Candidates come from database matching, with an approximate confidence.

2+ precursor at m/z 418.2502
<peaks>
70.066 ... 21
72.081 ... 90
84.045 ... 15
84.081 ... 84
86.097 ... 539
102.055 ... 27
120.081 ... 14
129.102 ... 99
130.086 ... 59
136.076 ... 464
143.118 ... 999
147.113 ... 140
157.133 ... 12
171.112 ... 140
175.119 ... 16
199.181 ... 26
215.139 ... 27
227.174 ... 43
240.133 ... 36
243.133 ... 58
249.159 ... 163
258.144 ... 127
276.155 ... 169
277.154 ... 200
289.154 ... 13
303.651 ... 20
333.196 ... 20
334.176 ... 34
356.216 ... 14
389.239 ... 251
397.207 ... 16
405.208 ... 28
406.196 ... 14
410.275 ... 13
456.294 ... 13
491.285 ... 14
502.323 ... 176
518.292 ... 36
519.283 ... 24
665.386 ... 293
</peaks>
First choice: GLYLLEK
Match probability: 98%
Mods: none; Chemical formula: C40H66N8O11; Calculated monoisotopic mass: 834.4851 Da; Error: +0.9 ppm; Measured neutral mass: 834.486 Da; Order not fixed by the main ion series: G1-L2
Assigned peaks: 143.118 a2; 86.097 immonium L/I; 136.076 immonium Y; 665.386 y5; 389.239 y3; 277.154 int(LY); 502.323 y4; 276.155 y2; 249.159 int(LY-CO); 147.113 y1; 171.112 b2; 258.144 y2-H2O; 129.102 y1-H2O; 84.081 immonium K-NH3; 130.086 y1-NH3; 243.133 int(LE); 227.174 int(LL); 334.176 b3; 102.055 immonium E; 215.139 int(LE-CO); 199.181 int(LL-CO); 519.283 int(YLLE); 333.196 y5++; 84.045 immonium E-H2O; 356.216 int(LLE)

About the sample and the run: Source organism: Burkholderia sp. H5.7(2011). Cell pellets lysed in SDS buffer with freeze-thaw and bead beating; SDS-PAGE lanes cut into four sections, in-gel trypsin digestion; nanoLC C18 60 min gradient, Q Exactive HF data-dependent MS/MS; three technical replicates. Proteolysis: trypsin.